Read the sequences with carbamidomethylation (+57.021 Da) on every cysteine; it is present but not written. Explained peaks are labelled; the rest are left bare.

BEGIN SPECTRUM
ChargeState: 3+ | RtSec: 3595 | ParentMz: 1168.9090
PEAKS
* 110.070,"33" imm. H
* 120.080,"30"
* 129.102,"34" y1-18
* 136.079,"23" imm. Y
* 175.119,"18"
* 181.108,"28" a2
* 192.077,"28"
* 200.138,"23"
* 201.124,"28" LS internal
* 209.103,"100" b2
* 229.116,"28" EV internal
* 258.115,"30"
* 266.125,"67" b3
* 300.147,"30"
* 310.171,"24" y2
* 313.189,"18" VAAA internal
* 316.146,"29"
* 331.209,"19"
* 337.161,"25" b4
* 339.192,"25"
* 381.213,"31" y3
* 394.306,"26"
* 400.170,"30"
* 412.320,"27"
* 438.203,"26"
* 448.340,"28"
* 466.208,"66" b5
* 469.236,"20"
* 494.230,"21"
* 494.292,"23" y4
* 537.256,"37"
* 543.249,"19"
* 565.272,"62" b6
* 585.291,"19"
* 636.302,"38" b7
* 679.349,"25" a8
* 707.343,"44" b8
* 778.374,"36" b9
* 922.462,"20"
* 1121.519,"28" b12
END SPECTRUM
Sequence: AHGAEVAAALDDAVKNM(+15.99)DNLDSALSSLSDLLAYK
P(correct): 90%
Not ruled out: none found
Modifications: oxidation on M17
Chemical formula: C149H242N40O55S
Monoisotopic mass: 3503.7090 Da
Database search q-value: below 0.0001
Measured neutral mass: 3503.705 Da

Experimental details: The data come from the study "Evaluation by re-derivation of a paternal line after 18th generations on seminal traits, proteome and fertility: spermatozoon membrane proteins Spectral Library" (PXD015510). The sample material stems from Oryctolagus cuniculus cuniculus. Pooled sperm membrane protein extracts resolved by 1D SDS-PAGE, 5 gel slices in-gel trypsin digested; nanoLC C18 30-min gradient on TripleTOF 5600, data-dependent acquisition for SWATH spectral library. Conditions of this sample: strain: paternal line R; material: spermatozoa. The proteins were cleaved with trypsin. The data come from TripleTOF 5600.